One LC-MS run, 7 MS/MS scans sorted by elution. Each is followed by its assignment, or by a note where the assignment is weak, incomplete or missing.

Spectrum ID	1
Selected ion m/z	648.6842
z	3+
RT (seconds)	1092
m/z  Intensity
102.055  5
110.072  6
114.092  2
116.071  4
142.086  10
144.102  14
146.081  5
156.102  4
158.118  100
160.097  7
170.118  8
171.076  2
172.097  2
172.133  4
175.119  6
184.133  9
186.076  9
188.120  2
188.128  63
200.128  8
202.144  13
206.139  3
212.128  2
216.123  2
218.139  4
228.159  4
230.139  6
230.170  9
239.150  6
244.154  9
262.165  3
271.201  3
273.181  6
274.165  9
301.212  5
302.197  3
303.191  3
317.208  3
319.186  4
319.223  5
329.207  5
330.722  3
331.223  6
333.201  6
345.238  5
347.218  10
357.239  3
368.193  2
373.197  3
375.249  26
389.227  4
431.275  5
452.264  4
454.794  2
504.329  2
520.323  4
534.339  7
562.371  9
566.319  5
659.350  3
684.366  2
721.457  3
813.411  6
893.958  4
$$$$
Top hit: VRELEGEVENEQK[TMT6plex]R
Confidence in the match: 80%
Peak annotations: imm. E 102.055, y1 175.119, whole tag 230.170, b2-NH3 239.150, y3^2+ 330.722, b3-NH3 368.193, y5^2+ 452.264, y7^2+ 566.319, y9^2+ 659.350, b6 684.366, b7 813.411

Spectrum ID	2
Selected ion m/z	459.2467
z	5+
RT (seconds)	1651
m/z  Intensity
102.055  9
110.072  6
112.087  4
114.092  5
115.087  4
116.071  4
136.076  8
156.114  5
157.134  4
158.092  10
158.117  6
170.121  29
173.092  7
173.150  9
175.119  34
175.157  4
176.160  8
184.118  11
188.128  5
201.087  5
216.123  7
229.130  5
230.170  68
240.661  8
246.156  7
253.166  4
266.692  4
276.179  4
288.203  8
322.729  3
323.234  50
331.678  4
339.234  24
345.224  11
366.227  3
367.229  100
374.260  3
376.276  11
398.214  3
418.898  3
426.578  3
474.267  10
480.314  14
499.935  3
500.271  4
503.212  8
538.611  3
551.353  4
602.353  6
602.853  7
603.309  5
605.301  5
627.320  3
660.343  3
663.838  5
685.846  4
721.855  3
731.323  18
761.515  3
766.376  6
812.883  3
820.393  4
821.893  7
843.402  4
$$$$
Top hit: [TMT6plex]-HITDEADRK[TMT6plex]YEEVAR isolated at M+2
Confidence in the match: 90%
Molecular formula: C93[13C]8H162N26[15N]2O32; Explained intensity: 55%; Protein: Tropomyosin alpha-4 chain (Tpm4, Q6IRU2); Species: Mus musculus
Peak annotations: imm. E 102.055, imm. H 110.072, imm. R-NH3 112.087, imm. Y 136.076, y1-NH3 158.092, EA-CO internal 173.092, y1 175.119, b1^2+ 184.118, EA internal 201.087, y2-NH3 229.130, whole tag 230.170, b2^2+ 240.661, y2 246.156, a1 339.234, y3 345.224, b1 367.229, y4 474.267, b2 480.314, y5 603.309, y6 766.376

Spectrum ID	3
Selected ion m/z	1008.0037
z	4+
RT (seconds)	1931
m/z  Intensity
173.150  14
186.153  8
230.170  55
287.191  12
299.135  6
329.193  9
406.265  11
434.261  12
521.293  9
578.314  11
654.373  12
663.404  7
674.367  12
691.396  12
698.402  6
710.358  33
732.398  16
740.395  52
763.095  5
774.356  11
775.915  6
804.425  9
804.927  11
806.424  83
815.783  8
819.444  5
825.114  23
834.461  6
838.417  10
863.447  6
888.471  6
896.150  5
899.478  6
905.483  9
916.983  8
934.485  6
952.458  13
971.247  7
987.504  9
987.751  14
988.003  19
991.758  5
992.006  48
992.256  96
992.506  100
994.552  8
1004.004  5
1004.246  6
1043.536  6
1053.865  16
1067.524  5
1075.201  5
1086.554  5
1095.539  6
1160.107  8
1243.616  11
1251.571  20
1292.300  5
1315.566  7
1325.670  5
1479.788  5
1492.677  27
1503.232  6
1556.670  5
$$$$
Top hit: no reliable match

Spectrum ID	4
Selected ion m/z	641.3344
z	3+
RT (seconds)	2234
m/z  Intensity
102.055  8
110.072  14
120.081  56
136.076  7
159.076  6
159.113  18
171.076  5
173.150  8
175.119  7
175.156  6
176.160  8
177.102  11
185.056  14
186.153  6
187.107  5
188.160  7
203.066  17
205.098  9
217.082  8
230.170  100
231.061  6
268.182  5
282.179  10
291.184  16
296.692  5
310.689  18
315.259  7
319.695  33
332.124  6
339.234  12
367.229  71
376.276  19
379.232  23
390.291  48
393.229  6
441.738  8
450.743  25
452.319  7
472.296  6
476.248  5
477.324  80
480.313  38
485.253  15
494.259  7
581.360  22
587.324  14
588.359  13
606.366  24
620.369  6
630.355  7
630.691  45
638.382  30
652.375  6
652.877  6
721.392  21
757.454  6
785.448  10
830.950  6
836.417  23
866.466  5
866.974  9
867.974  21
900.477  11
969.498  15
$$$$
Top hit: unidentified

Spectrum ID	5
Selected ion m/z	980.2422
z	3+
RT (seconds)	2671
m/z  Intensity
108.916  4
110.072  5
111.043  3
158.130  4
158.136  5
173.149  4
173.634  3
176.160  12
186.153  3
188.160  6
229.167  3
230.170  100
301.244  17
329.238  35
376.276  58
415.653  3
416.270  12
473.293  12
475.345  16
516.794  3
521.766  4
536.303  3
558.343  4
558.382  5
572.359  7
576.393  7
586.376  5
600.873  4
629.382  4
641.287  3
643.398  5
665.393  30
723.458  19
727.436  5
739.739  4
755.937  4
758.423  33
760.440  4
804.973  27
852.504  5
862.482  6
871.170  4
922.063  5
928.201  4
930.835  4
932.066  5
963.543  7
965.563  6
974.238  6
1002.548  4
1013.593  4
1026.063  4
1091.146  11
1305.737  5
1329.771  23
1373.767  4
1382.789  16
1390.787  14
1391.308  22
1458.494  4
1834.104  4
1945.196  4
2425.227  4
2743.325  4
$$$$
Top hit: [TMT6plex]-VSGLGDK[TMT6plex]VDVGK[TMT6plex]DQEFTVK[TMT6plex] isolated at M+1
Confidence in the match: 98%
Molecular formula: C120[13C]16H225N27[15N]4O39; Explained intensity: 67%; Protein: Filamin-A (Flna, Q8BTM8); Species: Mus musculus
Peak annotations: whole tag 230.170, a1 301.244, b1 329.238, y1 376.276, b2 416.270, b3 473.293, y2 475.345, b7^2+ 558.343, y3-H2O 558.382, DK[TMT6plex]V internal 572.359, y3 576.393, b4 586.376, GDK[TMT6plex]V internal 629.382, b5 643.398, b9^2+ 665.393, y4 723.458, b6 758.423, y10^2+ 804.973, y5 852.504, y11^2+ 862.482, b12^2+ 922.063, y6-NH3 963.543, prec-NH3^3+ 974.238, b9 1329.771

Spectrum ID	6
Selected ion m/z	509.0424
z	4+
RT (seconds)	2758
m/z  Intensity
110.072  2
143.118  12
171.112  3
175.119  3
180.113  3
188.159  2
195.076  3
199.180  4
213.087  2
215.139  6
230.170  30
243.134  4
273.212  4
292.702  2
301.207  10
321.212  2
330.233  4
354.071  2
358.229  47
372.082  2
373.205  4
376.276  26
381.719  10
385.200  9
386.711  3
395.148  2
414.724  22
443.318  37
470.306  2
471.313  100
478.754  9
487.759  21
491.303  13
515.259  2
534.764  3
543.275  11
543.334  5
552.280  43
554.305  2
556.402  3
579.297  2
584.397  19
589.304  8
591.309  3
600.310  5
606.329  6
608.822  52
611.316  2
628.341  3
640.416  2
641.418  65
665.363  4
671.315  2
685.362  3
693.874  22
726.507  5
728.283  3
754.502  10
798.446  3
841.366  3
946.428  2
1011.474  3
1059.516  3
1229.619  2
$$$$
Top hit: [TMT6plex]-AGLLGLLEEMRDEK[TMT6plex] isolated at M+1
Confidence in the match: 98%
Molecular formula: C83[13C]8H156N20[15N]2O27S; Explained intensity: 54%
Peak annotations: GL-CO internal 143.118, GL internal 171.112, LE-CO internal 215.139, whole tag 230.170, LE internal 243.134, a1 273.212, b1 301.207, a2 330.233, b2 358.229, y1 376.276, a3 443.318, b3 471.313, a4 556.402, b4 584.397, b5 641.418, a6 726.507, b6 754.502

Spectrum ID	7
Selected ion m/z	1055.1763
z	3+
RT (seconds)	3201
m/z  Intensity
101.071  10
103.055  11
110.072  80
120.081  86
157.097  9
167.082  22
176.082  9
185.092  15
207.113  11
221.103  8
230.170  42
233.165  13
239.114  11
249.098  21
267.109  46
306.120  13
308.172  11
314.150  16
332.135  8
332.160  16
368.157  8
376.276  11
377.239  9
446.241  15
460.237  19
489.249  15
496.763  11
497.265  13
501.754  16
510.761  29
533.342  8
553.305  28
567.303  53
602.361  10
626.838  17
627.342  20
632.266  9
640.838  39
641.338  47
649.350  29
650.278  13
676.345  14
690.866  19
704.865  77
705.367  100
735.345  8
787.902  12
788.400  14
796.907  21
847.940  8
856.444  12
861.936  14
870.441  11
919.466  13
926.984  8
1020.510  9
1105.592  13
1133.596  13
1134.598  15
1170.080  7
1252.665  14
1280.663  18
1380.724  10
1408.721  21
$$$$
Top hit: [TMT6plex]-FRC[Carbamidomethyl]PETLFQPSFIGM[Oxidation]ESAGIHETTY
Confidence in the match: 90%
Molecular formula: C139[13C]4H212N33[15N]O43S2; Explained intensity: 76%
Peak annotations: imm. Q 101.071, imm. H 110.072, imm. F 120.081, PS-CO internal 157.097, PS-H2O internal 167.082, PS internal 185.092, whole tag 230.170, HE-CO internal 239.114, HE-H2O internal 249.098, HE internal 267.109, GIH internal 308.172, PSF-H2O internal 314.150, PSF internal 332.160, HET internal 368.157, b1 377.239, b5^2+ 460.237, b6-H2O^2+ 501.754, b6^2+ 510.761, b2 533.342, b7^2+ 567.303, y5-H2O 632.266, b8^2+ 640.838, b8^2+ M+1 641.338, y5 650.278, b3-NH3 676.345, b9^2+ 704.865, b9^2+ M+1 705.367, b11-H2O^2+ 787.902, b11-NH3^2+ 788.400, b11^2+ 796.907, b12-NH3^2+ 861.936, b12^2+ 870.441, b5 919.466, b13^2+ 926.984, b6 1020.510, b7 1133.596, b7 M+1 1134.598, a8 1252.665, b8 1280.663, a9 1380.724, b9 1408.721

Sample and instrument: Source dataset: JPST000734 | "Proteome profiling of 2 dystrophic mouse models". The sample comes from Mus musculus. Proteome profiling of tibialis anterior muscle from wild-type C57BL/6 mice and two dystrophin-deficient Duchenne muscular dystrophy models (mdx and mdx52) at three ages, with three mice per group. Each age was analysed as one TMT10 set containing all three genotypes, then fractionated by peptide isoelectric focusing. For digestion, trypsin was used. MS/MS on Q Exactive, fragmentation by HCD.